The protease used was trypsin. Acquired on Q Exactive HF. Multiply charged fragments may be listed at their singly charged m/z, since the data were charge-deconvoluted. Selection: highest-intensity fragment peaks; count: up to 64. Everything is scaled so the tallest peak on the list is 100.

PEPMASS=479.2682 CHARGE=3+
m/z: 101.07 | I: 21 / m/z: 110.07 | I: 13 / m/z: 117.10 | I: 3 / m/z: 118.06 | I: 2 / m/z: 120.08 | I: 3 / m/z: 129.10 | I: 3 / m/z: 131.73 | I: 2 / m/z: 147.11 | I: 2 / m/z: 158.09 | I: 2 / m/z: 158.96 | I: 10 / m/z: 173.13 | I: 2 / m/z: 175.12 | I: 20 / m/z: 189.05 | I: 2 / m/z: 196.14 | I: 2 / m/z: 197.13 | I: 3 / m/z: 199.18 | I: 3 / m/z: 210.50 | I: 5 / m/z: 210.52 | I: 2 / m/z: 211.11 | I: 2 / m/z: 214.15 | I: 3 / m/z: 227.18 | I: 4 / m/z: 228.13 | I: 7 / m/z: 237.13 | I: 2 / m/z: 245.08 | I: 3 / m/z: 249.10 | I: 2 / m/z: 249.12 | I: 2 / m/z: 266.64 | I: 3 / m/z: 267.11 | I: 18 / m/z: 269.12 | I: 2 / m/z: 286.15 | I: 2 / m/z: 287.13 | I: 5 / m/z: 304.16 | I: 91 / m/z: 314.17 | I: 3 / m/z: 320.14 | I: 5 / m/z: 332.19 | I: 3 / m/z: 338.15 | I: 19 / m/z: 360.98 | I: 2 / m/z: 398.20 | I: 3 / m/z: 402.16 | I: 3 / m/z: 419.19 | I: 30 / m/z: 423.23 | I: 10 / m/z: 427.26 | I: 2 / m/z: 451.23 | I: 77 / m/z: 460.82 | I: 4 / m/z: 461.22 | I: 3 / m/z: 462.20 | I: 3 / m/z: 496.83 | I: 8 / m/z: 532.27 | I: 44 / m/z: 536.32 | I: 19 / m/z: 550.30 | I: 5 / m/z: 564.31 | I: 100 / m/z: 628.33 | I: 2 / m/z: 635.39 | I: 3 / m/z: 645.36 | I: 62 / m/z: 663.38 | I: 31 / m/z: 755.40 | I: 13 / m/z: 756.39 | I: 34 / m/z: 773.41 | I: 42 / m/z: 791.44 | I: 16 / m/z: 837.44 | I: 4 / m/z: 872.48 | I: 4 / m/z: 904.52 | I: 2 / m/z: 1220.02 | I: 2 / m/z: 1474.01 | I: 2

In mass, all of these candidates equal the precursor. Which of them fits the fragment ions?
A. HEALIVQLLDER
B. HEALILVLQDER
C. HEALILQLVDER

A fits best.

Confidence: 0.99
Peak annotations:
mz,ion
101.07,imm. Q
110.07,imm. H
158.09,y1-NH3
175.12,y1
199.18,int(LI-CO)
227.18,int(LI)
228.13,int(VQ)
245.08,int(DE)
249.10,b2-H2O
266.64,y4^2+
267.11,b2
286.15,y2-H2O
287.13,y2-NH3
304.16,y2
314.17,int(EAL)
320.14,b3-H2O
332.19,b6^2+
338.15,b3
402.16,y3-NH3
419.19,y3
423.23,a4
427.26,int(EALI)
451.23,b4
532.27,y4
536.32,a5
564.31,b5
628.33,y5-NH3
635.39,a6
645.36,y5
663.38,b6
755.40,y6-H2O
756.39,y6-NH3
773.41,y6
791.44,b7
872.48,y7
904.52,b8